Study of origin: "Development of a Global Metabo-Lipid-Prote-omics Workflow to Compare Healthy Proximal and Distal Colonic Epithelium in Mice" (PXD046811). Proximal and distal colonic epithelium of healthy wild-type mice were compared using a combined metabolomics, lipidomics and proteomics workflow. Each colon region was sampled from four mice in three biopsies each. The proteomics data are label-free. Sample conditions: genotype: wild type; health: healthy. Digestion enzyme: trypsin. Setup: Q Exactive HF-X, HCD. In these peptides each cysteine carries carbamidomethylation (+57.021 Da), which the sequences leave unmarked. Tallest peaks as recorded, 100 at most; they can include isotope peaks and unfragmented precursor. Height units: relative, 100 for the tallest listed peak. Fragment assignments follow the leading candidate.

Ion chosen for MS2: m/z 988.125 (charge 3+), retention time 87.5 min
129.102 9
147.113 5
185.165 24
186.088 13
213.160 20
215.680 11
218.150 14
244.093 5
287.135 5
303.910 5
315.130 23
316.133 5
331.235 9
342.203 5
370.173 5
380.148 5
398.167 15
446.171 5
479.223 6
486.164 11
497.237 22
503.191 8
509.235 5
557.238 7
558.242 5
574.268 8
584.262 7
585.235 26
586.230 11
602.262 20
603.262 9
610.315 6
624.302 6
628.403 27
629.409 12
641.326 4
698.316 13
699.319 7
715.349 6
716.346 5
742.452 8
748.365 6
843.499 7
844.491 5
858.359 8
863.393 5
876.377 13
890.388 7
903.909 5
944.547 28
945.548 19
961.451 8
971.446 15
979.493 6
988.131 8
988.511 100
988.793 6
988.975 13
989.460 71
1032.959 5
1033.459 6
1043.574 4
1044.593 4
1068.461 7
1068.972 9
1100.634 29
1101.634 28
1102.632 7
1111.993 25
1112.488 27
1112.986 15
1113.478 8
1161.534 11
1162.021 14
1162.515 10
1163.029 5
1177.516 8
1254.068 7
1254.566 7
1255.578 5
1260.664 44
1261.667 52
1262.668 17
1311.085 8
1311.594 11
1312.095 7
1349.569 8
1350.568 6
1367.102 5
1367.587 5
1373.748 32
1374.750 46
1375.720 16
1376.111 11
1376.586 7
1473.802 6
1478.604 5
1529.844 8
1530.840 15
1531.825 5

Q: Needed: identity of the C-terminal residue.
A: That is arginine (R).

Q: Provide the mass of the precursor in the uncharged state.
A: With 1.00728 as the proton mass, (m/z − 1.00728) × 3 = 2961.353 Da.

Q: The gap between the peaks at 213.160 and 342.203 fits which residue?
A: They sit 129.043 apart, and that matches glutamate (E) (residue mass 129.043).

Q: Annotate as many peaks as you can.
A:
m/z 185.165: a2
m/z 213.160: b2
m/z 342.203: b3
m/z 624.302: b6-17
m/z 641.326: b6
m/z 748.365: y6
m/z 863.393: y7
m/z 903.909: y16^2
m/z 988.131: precursor^3
m/z 1032.959: y18^2
m/z 1033.459: y18^2 iso1
m/z 1068.461: y19^2
m/z 1111.993: y20^2
m/z 1112.488: y20^2 iso1
m/z 1112.986: y20^2 iso2
m/z 1113.478: y20^2 iso3
m/z 1161.534: y21^2
m/z 1177.516: y10
m/z 1254.068: y23^2
m/z 1254.566: y23^2 iso1
m/z 1311.085: y24^2
m/z 1311.594: y24^2 iso1
m/z 1312.095: y24^2 iso2
m/z 1349.569: y12
m/z 1350.568: y12 iso1
m/z 1367.102: y25-17^2
m/z 1478.604: y13

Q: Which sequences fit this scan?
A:
  VLENGQVSAEESKIEGDGEQDMEEIAR, probability 0.99

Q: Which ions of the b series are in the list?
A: b2, b3 and b6.

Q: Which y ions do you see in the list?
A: y6, y7, y10, y12, y13, y16, y18, y19, y20, y21, y23 and y24.

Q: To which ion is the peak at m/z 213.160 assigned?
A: m/z 213.160 is b2: the first 2 residues (VL), charge 1+.

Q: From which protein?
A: Caldesmon 1 (Cald1, E9QA15), residues 225 to 251.